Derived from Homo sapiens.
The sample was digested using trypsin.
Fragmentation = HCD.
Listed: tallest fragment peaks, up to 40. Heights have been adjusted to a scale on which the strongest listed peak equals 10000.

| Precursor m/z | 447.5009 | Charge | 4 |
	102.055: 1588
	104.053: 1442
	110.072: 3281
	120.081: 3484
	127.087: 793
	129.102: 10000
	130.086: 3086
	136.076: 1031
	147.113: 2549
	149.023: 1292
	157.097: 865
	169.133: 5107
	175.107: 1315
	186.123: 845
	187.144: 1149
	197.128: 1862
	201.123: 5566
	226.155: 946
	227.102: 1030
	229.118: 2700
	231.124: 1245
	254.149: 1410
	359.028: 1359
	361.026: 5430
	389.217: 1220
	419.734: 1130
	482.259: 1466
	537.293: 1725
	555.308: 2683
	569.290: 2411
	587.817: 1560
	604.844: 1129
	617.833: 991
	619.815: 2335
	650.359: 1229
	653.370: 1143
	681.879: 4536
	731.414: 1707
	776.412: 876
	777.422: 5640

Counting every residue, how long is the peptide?
Its length is 16 residues.

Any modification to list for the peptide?
Modifications to report: none.

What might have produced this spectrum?
#1 VEPVGPVGFKPETFRK (99%)

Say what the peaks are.
147.113 y1, 777.422 y6, 389.217 y6++, 555.308 y9++, 604.844 y10++, 653.370 y11++, 681.879 y12++, 731.414 y13++, 229.118 b2, 482.259 b5, 129.102 y1-H2O, 130.086 y1-NH3, 201.123 a2, 157.097 VG internal, 169.133 PV-CO internal, 197.128 PV internal, 226.155 KP internal, 227.102 EP internal, 254.149 PVG internal, 102.055 imm. E, 120.081 imm. F

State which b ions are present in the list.
b2 and b5.